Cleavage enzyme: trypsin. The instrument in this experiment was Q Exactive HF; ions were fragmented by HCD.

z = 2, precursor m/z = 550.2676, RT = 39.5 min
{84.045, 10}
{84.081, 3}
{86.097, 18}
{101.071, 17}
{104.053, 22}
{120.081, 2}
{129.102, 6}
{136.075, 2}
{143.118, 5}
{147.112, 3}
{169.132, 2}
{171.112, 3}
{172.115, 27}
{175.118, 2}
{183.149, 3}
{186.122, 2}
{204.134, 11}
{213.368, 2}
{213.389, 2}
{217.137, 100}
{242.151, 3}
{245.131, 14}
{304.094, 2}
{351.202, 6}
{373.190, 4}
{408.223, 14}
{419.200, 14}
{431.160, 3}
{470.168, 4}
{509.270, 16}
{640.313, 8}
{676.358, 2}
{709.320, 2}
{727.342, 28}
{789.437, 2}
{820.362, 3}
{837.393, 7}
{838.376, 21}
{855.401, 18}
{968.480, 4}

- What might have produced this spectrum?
  MIQSMTGFGK
Estimated probability: 99%
Alternative assignments: nothing close

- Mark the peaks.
  217.137 = a2, 727.342 = y7, 104.053 = M immonium, 838.376 = y8-17, 855.401 = y8, 86.097 = L/I immonium, 101.071 = Q immonium, 509.270 = y5, 419.200 = y8-18(2+), 245.131 = b2, 408.223 = y4, 204.134 = y2, 84.045 = Q-17 immonium, 640.313 = y6, 837.393 = y8-18, 351.202 = y3, 129.102 = y1-18, 968.480 = y9, 373.190 = b3, 242.151 = internal-IQ, 84.081 = K-17 immonium, 147.112 = y1, 186.122 = y2-18, 120.081 = F immonium

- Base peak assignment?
  The signal at m/z 217.137 is annotated a2: the first 2 residues (MI), charge 1+, minus CO.

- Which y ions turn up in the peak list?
  y1, y2, y3, y4, y5, y6, y7, y8 and y9.